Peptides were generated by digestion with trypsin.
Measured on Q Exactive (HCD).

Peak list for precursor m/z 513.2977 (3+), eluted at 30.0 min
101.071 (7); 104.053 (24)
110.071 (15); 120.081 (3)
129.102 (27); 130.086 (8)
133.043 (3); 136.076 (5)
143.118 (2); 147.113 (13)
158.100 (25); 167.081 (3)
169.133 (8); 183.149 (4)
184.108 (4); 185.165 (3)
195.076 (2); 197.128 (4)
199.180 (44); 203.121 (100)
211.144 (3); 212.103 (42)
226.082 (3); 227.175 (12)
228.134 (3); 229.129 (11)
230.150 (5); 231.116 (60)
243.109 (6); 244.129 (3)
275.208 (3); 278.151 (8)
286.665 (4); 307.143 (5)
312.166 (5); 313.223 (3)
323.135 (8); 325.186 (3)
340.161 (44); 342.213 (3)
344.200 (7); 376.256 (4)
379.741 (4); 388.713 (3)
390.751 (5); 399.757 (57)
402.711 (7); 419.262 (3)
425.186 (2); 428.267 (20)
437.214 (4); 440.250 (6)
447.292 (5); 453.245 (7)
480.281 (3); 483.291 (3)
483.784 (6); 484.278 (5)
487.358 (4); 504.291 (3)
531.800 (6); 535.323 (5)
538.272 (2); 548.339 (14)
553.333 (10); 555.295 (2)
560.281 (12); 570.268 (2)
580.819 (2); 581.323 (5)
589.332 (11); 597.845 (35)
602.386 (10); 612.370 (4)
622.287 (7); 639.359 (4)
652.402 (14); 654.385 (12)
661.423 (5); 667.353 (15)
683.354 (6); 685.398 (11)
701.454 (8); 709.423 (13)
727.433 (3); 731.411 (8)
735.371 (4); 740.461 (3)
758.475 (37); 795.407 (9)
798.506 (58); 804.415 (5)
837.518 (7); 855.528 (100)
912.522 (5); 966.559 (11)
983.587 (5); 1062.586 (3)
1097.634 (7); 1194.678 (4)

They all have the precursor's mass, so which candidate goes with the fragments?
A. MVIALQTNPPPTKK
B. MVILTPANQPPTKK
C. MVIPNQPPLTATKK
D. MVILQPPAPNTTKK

Selected: C, MVIPNQPPLTATKK. The number of matched b and y ions is 8 for A, 8 for B, 19 for C and 8 for D.

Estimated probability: 99%
Fragment annotation:
- 147.113: y1
- 275.208: y2
- 376.256: y3
- 447.292: y4
- 548.339: y5
- 661.423: y6
- 758.475: y7
- 379.741: y7^2
- 855.528: y8
- 428.267: y8^2
- 983.587: y9
- 1097.634: y10
- 1194.678: y11
- 597.845: y11^2
- 654.385: y12^2
- 231.116: b2
- 344.200: b3
- 555.295: b5
- 683.354: b6
- 129.102: y1-18
- 130.086: y1-17
- 740.461: y7-18
- 837.518: y8-18
- 419.262: y8-18^2
- 966.559: y9-17
- 483.291: y9-18^2
- 483.784: y9-17^2
- 589.332: y11-17^2
- 538.272: b5-17
- 203.121: a2
- 183.149: IP-28 internal
- 184.108: PN-28 internal
- 211.144: IP internal
- 212.103: PN internal
- 230.150: TK internal
- 243.109: NQ internal
- 325.186: IPN internal
- 340.161: PNQ internal
- 437.214: PNQP internal
- 453.245: IPNQ internal
- 480.281: PPLTA internal
- 484.278: PLTAT internal
- 612.370: PLTATK internal
- 101.071: Imm-Q
- 104.053: Imm-M